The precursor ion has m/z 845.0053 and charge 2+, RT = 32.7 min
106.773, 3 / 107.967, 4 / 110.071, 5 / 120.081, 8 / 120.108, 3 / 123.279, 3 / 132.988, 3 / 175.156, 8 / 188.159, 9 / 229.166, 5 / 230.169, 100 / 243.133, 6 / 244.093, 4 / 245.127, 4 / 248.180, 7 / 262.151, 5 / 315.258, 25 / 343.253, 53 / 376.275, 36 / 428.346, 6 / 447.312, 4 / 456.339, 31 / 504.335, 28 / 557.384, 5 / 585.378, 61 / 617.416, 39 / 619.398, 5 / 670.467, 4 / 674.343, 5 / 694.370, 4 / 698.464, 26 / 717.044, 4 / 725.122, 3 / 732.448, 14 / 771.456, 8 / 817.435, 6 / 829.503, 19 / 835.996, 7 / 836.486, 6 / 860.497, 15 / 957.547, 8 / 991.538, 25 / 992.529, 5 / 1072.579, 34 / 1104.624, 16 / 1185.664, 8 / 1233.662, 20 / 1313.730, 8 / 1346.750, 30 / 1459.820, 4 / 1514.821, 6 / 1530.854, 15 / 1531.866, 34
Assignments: 376.28 (y1 +K[TMT6plex]), 504.34 (y2 +Q), 617.42 (y3 +I), 732.45 (y4 +D), 860.50 (y5 +Q), 991.54 (y6 +M), 1104.62 (y7 +I), 1233.66 (y8 +E), 1346.75 (y9 +I), 343.25 (b1 +[TMT6plex]-I), 456.34 (b2 +I), 585.38 (b3 +E), 698.46 (b4 +I), 829.50 (b5 +M), 957.55 (b6 +Q), 1072.58 (b7 +D), 1185.66 (b8 +I), 1313.73 (b9 +Q), 315.26 (a1), 428.35 (a2), 557.38 (a3), 670.47 (a4), 836.00 (p-H2O²⁺), 836.49 (p-NH3²⁺), 243.13 (int. IE), 244.09 (int. QD), 230.17 (cleaved tag)
What it could be:
  [TMT6plex]-IIEIMQDIQK[TMT6plex] (99%)
Modifications: a TMT 6/10/11-plex tag on the N-terminus and a TMT 6/10/11-plex tag on K10
Chemical formula: C70[13C]8H135N15[15N]2O21S
Theoretical neutral mass: 1687.9948 Da
Precursor error: +0.7 ppm
Matched intensity: 79%
Cleavages seen: 9 of 9

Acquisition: Species: Gallus gallus. Experimental condition: strain: specific-pathogen-free chicken; material: bursa of Fabricius; fraction: 5. Protein cleavage by trypsin. Which instrument and fragmentation? Q Exactive Plus and HCD.